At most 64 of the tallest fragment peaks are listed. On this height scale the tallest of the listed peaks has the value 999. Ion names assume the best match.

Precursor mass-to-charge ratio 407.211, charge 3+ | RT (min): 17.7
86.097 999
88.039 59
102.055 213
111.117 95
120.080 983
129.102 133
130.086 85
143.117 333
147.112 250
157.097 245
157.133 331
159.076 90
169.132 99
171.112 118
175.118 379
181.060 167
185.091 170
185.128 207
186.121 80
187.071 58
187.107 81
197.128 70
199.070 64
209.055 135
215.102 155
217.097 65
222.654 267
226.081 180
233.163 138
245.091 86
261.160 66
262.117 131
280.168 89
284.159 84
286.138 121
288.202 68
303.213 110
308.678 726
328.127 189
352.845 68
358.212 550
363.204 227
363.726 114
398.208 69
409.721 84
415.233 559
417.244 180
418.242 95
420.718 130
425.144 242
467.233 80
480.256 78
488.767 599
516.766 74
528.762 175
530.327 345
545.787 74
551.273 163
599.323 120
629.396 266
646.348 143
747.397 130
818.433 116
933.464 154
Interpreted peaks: 175.12 = y1 +R, 288.20 = y2 +I, 222.65 = y3^2 +R, 280.17 = y4^2 +D, 308.68 = y5^2 +G, 358.21 = y6^2 +V, 415.23 = y7^2 +N, 488.77 = y8^2 +F, 545.79 = y9^2 +N, 599.32 = y5-NH3, 480.26 = y8-NH3^2, 226.08 = b2-H2O, 102.06 = a1, 129.10 = int(VG-CO), 157.10 = int(VG), 262.12 = int(NF), 86.10 = L/I immonium, 88.04 = D immonium, 120.08 = F immonium
Putative IDs:
- ENFNVGDRIR | 0.99
Modifications: none
Molecular formula: C51H82N18O17
Theoretical neutral mass: 1218.6105 Da
Matched intensity: 51%
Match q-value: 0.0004
Protein: Transcription termination/antitermination protein NusA (nusA, A0A0H3C3M7)
Position in protein: 180-189
Species: Caulobacter vibrioides
Order taken from the database: none
Looks chimeric with: LAVDATDLDRK (3+), giving 147.11 = y1, 185.13 = b2, 303.21 = y2, 646.35 = y5, 747.40 = y6, 818.43 = y7, 933.46 = y8

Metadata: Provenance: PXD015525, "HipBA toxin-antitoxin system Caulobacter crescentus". The sample is from Caulobacter vibrioides NA1000. Conditions of this sample: strain: NA1000; material: cells; genotype: wild type; time: exponential phase; medium: PYE; extract: SCX fraction, IMAC phosphopeptide enrichment. The peptides result from digestion with trypsin. Fragmentation by HCD; spectra measured on Q Exactive.